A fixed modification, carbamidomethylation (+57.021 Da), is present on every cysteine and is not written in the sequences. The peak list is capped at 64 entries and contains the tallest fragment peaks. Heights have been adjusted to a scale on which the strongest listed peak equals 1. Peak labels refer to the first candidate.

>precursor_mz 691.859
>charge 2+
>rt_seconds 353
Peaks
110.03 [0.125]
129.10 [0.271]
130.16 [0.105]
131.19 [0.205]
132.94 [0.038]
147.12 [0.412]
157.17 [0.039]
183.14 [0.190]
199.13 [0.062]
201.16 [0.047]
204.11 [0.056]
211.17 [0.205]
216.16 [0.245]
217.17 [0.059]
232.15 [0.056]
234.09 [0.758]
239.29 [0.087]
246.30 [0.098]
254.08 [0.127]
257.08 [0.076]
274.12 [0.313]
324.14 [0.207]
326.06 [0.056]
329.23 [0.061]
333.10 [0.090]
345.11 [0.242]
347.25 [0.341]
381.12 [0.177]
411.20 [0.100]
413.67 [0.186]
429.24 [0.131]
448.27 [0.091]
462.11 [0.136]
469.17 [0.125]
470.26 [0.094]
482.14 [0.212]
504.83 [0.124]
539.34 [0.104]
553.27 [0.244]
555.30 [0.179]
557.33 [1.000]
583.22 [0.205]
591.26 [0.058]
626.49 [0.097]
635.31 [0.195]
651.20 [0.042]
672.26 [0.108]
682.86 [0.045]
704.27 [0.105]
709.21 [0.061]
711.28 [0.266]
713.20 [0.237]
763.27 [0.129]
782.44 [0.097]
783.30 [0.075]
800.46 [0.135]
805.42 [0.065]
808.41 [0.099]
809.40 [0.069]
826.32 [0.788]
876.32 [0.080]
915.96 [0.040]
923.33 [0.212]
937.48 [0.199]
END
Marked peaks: 147.12 [y1]; 234.09 [y2]; 347.25 [y3]; 557.33 [y5]; 672.26 [y6]; 800.46 [y7]; 937.48 [y8]; 635.31 [y11 2+]; 274.12 [b2]; 345.11 [b3]; 583.22 [b5]; 711.28 [b6]; 826.32 [b7]; 413.67 [b7 2+]; 923.33 [b8]; 129.10 [y1-H2O]; 329.23 [y3-H2O]; 539.34 [y5-H2O]; 782.44 [y7-H2O]; 257.08 [b2-NH3]; 555.30 [y10 2+ or a5]; 682.86 [precursor-H2O 2+]; 110.03 [imm. H]
Candidate: ICATHQDPLLSK
How sure: 99%
Molecular formula: C59H99N17O19S; Calculated monoisotopic mass: 1381.7024 Da; Bonds covered: 11 of 11; Measured neutral mass: 1381.703 Da

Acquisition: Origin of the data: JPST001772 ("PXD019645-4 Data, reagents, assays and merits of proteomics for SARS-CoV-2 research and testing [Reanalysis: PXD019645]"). Spectral libraries for DIA and PRM assays of viral proteins were also generated. The proteins were cleaved with trypsin. Run on Orbitrap Fusion Lumos. Fragment masses are of low resolution, good to about 0.5 m/z.